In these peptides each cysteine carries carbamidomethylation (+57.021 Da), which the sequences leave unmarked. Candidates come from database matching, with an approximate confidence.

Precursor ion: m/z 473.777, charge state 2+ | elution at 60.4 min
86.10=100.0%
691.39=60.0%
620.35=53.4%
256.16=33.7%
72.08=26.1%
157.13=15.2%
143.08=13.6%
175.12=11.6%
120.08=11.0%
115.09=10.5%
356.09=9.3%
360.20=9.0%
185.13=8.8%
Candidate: AALAGFAVAR
Probability: 90%
Theoretical neutral mass: 945.5396 Da
Bonds covered: 4 of 9
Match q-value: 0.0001
Measured neutral mass: 945.539 Da
Order taken from the database: G5-A9
Peak annotations: y1 (175.12); y6 (620.35); y7 (691.39); b2 (143.08); b3 (256.16); a2 (115.09); internal-AL-CO (157.13); internal-AL (185.13); immonium V (72.08); immonium L/I (86.10); immonium F (120.08)

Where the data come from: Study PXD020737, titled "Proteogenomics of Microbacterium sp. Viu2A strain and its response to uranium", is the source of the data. The sample comes from Microbacterium sp. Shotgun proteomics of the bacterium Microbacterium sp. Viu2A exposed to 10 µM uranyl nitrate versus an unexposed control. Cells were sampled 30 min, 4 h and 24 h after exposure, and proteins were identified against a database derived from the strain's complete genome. The sample: strain: Viu2A. The proteins had been digested by trypsin. Instrument used: Q Exactive HF.